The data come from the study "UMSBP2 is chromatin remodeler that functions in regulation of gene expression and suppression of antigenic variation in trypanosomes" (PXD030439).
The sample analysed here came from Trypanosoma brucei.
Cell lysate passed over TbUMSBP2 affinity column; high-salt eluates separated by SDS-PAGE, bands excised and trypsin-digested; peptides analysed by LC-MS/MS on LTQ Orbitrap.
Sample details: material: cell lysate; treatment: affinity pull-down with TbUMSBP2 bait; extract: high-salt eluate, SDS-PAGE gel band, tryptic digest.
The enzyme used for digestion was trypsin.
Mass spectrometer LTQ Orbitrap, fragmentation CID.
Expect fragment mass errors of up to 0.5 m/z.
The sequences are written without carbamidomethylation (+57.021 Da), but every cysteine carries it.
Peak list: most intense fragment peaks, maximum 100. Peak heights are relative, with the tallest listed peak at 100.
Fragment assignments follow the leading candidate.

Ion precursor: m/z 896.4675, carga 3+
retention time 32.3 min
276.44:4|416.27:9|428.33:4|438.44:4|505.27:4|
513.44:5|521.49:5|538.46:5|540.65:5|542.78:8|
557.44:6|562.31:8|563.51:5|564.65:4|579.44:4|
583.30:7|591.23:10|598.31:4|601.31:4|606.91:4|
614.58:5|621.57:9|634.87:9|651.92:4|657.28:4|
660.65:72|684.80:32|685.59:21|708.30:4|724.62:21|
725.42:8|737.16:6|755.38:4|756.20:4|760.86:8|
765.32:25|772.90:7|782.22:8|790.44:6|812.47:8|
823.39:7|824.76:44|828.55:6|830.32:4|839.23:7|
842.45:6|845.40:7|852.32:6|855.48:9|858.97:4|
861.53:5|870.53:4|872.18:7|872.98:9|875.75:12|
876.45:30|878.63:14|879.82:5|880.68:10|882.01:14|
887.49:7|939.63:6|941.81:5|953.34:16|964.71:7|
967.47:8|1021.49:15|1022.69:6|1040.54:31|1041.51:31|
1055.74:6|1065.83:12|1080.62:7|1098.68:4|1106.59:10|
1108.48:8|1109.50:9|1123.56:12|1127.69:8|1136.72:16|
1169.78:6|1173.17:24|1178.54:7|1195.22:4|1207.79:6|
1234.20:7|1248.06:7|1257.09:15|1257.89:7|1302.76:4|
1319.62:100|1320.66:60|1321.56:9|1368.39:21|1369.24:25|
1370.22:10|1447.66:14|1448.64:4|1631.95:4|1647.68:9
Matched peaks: 416.27: y4, 579.44: y5 +Y, 708.30: y6 +E, 765.32: y7 +G, 1021.49: y10 +GAQ, 1108.48: y11 +S, 1319.62: y13 +PN, 660.65: y13(2+), 1447.66: y14 +Q, 1647.68: y16 +SL, 824.76: y16(2+), 967.47: y19(2+) +DAV, 755.38: b7, 870.53: b8 +D, 1040.54: b10 +AV, 684.80: b13(2+) +SLQ, 790.44: b15(2+) +PN, 1136.72: b22(2+), 1257.09: b25(2+) +AGL, 562.31: y5-17, 876.45: y8-17, 1109.50: b11-18, 842.45: a8, 724.62: y14(2+) or b14-18(2+), 1127.69: b22-18(2+) or b11, 1022.69: y10 M+1, 1320.66: y13 M+1, 1448.64: y14 M+1
Peptide candidates:
1. IRDVTGLDAVSLQPNSGAQGEYAGLR (prob. 99%)
Modifications: none; Calculated monoisotopic mass: 2686.3675 Da; Mass error: +4.9 ppm; Taxon: Trypanosoma brucei; Stretches of unproven order: I1-L7, A9-V10, S11-L12, P14-N15, G17-Q19, A23-L25